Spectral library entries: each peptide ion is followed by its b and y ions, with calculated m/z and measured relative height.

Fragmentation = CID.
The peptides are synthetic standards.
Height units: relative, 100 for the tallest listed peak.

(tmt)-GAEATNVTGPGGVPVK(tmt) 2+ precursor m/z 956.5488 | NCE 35
287.192 <2> b1
358.229 <4> b2
376.276 <27> y1
475.344 <3> y2
487.271 <13> b3
558.308 <10> b4
570.353 <1> y10++
572.397 <100> y3
659.356 <10> b5
671.465 <6> y4
713.417 <1> y13++
728.487 <6> y5
773.399 <23> b6
777.938 <3> y14++
785.508 <5> y6
872.468 <38> b7
882.561 <22> y7
939.582 <38> y8
973.515 <20> b8
1030.537 <19> b9
1040.630 <32> y9
1127.589 <1> b10
1139.699 <8> y10
1184.611 <4> b11
1241.632 <14> b12
1253.741 <6> y11
1340.701 <63> b13
1354.789 <6> y12
1425.826 <6> y13
1536.822 <11> b15
1554.869 <3> y14

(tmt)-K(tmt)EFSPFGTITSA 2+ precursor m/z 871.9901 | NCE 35
587.428 <4> b1
597.850 <13> b6++
626.361 <17> b7++
676.884 <66> b8++
716.471 <8> b2
733.426 <100> b9++
783.950 <65> b10++
793.409 <12> y8
827.466 <19> b11++
950.571 <23> b4
1027.510 <1> y10
1194.692 <9> b6
1251.714 <4> b7
1352.761 <6> b8
1465.846 <4> b9

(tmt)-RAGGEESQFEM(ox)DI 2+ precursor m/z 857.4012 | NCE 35
386.271 <2> b1
394.164 <2> y3
458.738 <2> b7++
523.207 <5> y4
571.351 <2> b4
596.301 <7> b9++
660.823 <37> b10++
670.275 <15> y5
700.394 <10> b5
734.340 <17> b11++
791.854 <100> b12++
798.334 <5> y6
829.437 <27> b6
885.366 <2> y7
916.469 <2> b7
1044.527 <12> b8
1191.596 <7> b9
1320.638 <7> b10
1467.674 <2> b11

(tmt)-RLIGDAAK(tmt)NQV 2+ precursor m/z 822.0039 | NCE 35
386.271 <5> b1
499.355 <2> b2
612.439 <13> b3
642.414 <7> b8++
669.461 <3> b4
699.435 <16> b9++
717.446 <6> y4
763.464 <33> b10++
784.488 <100> b5
788.483 <4> y5
855.525 <2> b6
859.520 <90> y6
926.562 <3> b7
974.547 <2> y7
1031.568 <4> y8
1144.652 <3> y9
1257.736 <7> y10

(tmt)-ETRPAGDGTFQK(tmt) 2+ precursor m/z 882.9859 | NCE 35
359.213 <3> b1
376.276 <8> y1
460.260 <1> b2
478.754 <2> b7++
504.334 <4> y2
575.309 <2> y9++
616.362 <9> b3
651.403 <4> y3
653.359 <2> y10++
695.352 <7> b11++
703.883 <72> y11++
752.450 <1> y4
784.451 <1> b5
809.472 <100> y5
841.473 <3> b6
924.499 <2> y6
956.500 <97> b7
981.520 <3> y7
1149.610 <19> y9
1261.637 <2> b10
1389.696 <6> b11
1406.759 <2> y11

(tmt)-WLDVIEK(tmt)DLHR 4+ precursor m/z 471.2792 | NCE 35
156.593 <1> y2++
175.119 <3> y1
213.135 <6> y3++
270.648 <2> y4++
299.854 <2> y5+++
312.178 <9> y2
342.868 <8> y6+++
380.563 <52> y7+++
413.585 <47> y8+++
416.250 <3> b1
425.262 <7> y3
449.277 <50> y5++
451.928 <2> y9+++
489.622 <2> y10+++
513.798 <100> y6++
529.334 <9> b2
540.289 <16> y4
570.340 <72> y7++
619.875 <13> y8++
644.361 <54> b3
671.910 <3> b7++
677.388 <8> y9++
729.424 <15> b8++
743.429 <59> b4
785.966 <1> b9++
856.513 <5> b5

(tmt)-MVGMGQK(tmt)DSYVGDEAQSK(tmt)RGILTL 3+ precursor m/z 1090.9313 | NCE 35
361.211 <5> b1
460.279 <9> b2
558.869 <9> y8++
595.843 <9> b7++
622.898 <5> y9++
648.341 <14> b4
653.357 <23> b8++
658.417 <23> y10++
672.440 <14> y6
705.363 <5> b5
722.938 <82> y11++
778.404 <18> b10++
808.962 <14> y13++
827.938 <18> b11++
833.421 <9> b6
856.449 <5> b12++
858.496 <18> y14++
913.963 <45> b13++
940.028 <18> y15++
978.484 <23> b14++
983.544 <100> y16++
1014.003 <27> b15++
1029.698 <18> y7
1041.057 <91> y17++
1121.548 <14> b17++
1190.679 <9> b7
1219.686 <14> y18++
1244.789 <14> y9
1283.716 <5> y19++
1300.177 <5> b18++
1305.706 <41> b8
1315.826 <9> y10
1377.747 <9> y21++
1378.227 <9> b19++
1406.738 <14> b20++
1444.869 <14> y11
1463.280 <14> b21++
1555.801 <9> b10
1559.895 <32> y12
1826.918 <14> b13
1955.961 <9> b14
1966.081 <18> y16

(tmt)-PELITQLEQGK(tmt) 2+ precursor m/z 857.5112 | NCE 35
376.276 <12> y1
433.297 <24> y2
456.266 <67> b2
561.356 <37> y3
569.350 <75> b3
682.434 <66> b4
690.398 <38> y4
783.481 <24> b5
803.482 <43> y5
911.540 <36> b6
931.541 <19> y6
1024.624 <31> b7
1032.589 <100> y7
1145.673 <45> y8
1153.667 <39> b8
1258.757 <32> y9
1281.725 <17> b9
1338.747 <7> b10
1387.799 <5> y10

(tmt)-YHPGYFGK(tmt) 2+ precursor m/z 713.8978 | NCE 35
342.687 <1> b4++
376.276 <3> y1
393.234 <26> b1
433.297 <8> y2
449.255 <3> y6++
517.785 <3> y7++
530.292 <46> b2
580.366 <10> y3
627.345 <3> b3
684.367 <3> b4
743.429 <6> y4
800.450 <13> y5
847.430 <5> b5
897.503 <100> y6
994.498 <4> b6
1034.562 <10> y7

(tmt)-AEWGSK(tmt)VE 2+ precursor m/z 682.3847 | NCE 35
301.207 <19> b1
430.250 <54> b2
467.763 <1> y6++
532.285 <7> y7++
559.324 <98> b6++
604.387 <12> y3
608.858 <100> b7++
616.329 <21> b3
673.351 <97> b4
691.419 <8> y4
748.440 <35> y5
760.383 <6> b5
934.520 <54> y6
1063.562 <21> y7
1117.641 <1> b6

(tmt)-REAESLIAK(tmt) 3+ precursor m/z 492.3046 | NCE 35
193.639 <1> b1++
258.161 <5> b2++
280.702 <3> y3++
293.679 <5> b3++
337.244 <2> y4++
358.200 <28> b4++
376.276 <30> y1
380.760 <6> y5++
386.271 <11> b1
401.716 <33> b5++
445.281 <14> y6++
447.313 <100> y2
458.258 <65> b6++
480.800 <11> y7++
514.801 <32> b7++
515.314 <21> b2
545.321 <4> y8++
550.319 <19> b8++
560.397 <41> y3
586.351 <11> b3
673.481 <14> y4
715.394 <4> b4
760.513 <10> y5
802.426 <6> b5
889.556 <1> y6
915.510 <15> b6
960.593 <1> y7
1028.594 <2> b7

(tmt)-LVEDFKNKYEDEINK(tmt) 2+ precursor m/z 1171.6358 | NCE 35
343.254 <11> b1
376.276 <16> y1
490.319 <2> y2
570.293 <12> y7++
571.365 <3> b3
602.350 <8> b8++
603.403 <3> y3
683.882 <10> b9++
686.392 <2> b4
691.362 <1> y9++
732.445 <73> y4
755.409 <4> y10++
805.917 <7> b11++
828.943 <5> y11++
833.461 <39> b5
870.438 <4> b12++
886.457 <2> y12++
926.980 <4> b13++
961.556 <9> b6
976.515 <3> y6
984.002 <37> b14++
1000.512 <8> y14++
1075.599 <96> b7
1139.578 <69> y7
1267.673 <100> y8
1366.757 <1> b9
1381.716 <28> y9
1509.811 <35> y10
1610.826 <56> b11
1739.869 <1> b12
1771.906 <3> y12
1852.953 <5> b13
1966.996 <3> b14
2000.017 <10> y14

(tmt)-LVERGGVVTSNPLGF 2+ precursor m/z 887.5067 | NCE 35
343.254 <8> b1
433.245 <16> y4
442.323 <5> b2
470.793 <4> b7++
520.327 <4> b8++
547.287 <4> y5
570.851 <10> b9++
571.365 <11> b3
602.328 <2> y12++
614.367 <12> b10++
634.320 <8> y6
666.849 <4> y13++
671.388 <100> b11++
716.383 <9> y14++
719.914 <66> b12++
727.466 <17> b4
735.367 <9> y7
776.456 <90> b13++
784.488 <14> b5
804.967 <78> b14++
834.436 <13> y8
841.509 <14> b6
933.504 <7> y9
940.578 <12> b7
990.525 <4> y10
1039.646 <20> b8
1047.547 <4> y11
1140.694 <12> b9
1203.648 <9> y12
1227.726 <7> b10
1332.691 <3> y13
1341.769 <45> b11
1431.759 <9> y14

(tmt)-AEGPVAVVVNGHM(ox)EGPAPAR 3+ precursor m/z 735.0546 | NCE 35
343.209 <40> y3
430.250 <10> b2
487.271 <20> b3
491.232 <20> y9++
511.299 <20> y5
568.320 <70> y6
576.764 <20> y11++
626.299 <10> y12++
675.833 <10> y13++
680.383 <30> b12++
683.393 <30> b5
697.363 <30> y7
754.430 <100> b6
810.420 <10> y16++
818.422 <40> b14++
844.398 <20> y8
846.932 <20> b15++
853.498 <60> b7
952.567 <40> b8
1038.479 <20> y10
1051.635 <20> b9
1152.521 <20> y11